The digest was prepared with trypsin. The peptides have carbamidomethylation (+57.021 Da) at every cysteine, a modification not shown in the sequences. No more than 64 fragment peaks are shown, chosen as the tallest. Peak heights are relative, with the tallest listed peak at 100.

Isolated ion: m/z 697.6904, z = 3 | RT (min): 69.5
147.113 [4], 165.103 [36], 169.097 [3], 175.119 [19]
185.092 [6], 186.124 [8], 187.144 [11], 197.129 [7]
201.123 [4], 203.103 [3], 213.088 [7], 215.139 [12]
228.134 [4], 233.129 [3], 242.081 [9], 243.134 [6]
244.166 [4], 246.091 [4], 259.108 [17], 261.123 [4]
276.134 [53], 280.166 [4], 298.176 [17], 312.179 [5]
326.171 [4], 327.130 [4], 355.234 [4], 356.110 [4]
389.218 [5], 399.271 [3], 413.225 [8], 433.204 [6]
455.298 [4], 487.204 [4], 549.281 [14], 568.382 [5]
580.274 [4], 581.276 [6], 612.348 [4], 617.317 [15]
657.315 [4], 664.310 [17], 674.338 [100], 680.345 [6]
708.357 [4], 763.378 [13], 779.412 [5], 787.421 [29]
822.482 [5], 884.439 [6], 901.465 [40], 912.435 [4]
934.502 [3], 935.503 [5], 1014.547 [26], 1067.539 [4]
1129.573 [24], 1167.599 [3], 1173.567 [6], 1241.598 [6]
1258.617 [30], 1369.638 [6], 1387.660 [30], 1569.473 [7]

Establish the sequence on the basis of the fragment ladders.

With a charge of 3+, the precursor at m/z 697.6904 amounts to 2090.049 Da as a neutral molecule.

y ladder, read from the C-terminal end, beginning with water plus a proton (19.018):
y1 175.119: +156.101 = R
y2 312.179: +137.060 = H
y3 413.225: +101.046 = T
y5 617.317: +204.092 = perhaps F + G (order unknown)
y6 674.338: +57.021 = G
y7 787.421: +113.083 = L/I
y8 901.465: +114.044 = N
y9 1014.547: +113.082 = L/I
y10 1129.573: +115.026 = D
y11 1258.617: +129.044 = E
y12 1387.660: +129.043 = E
The whole peptide (MH+) lies 703.40 above the last y ion, matching a gap that this step does not resolve

The b-ion series, read from the N-terminus, with a start of 1.007 (one proton):
b2 276.134: +275.127 = perhaps F + Q, or K + M(+15.99) (order unknown)
b3 389.218: +113.084 = L/I

Across the two ladders, b 389.218 to the complement of y 1387.660: 315.19 = a gap that this step does not resolve

That gives [275.127]L[315.19]EEDLNLG[204.092]THR; these steps do not settle the rest. L stands for leucine or isoleucine, which have the same mass.

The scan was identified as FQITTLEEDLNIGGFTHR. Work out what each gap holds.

The gap of 275.127 is FQ, calculated 275.127.
The gap of 315.19 is TTL, calculated 315.179.
The gap of 204.092 is GF, calculated 204.090.
Its calculated mass is 2090.043 Da, and the precursor gives 2090.049.

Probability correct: 0.99
Identified fragments: 175.119 [y1], 312.179 [y2], 413.225 [y3], 617.317 [y5], 674.338 [y6], 787.421 [y7], 901.465 [y8], 1014.547 [y9], 1129.573 [y10], 1258.617 [y11], 1387.660 [y12], 276.134 [b2], 389.218 [b3], 657.315 [y6-NH3], 884.439 [y8-NH3], 1241.598 [y11-NH3], 1369.638 [y12-H2O], 259.108 [b2-NH3], 1173.567 [b10-NH3], 185.092 [internal-TT-H2O], 187.144 [internal-IT-CO], 197.129 [internal-IT-H2O], 203.103 [internal-TT], 215.139 [internal-IT], 228.134 [internal-LN], 243.134 [internal-LE], 487.204 [internal-LEED]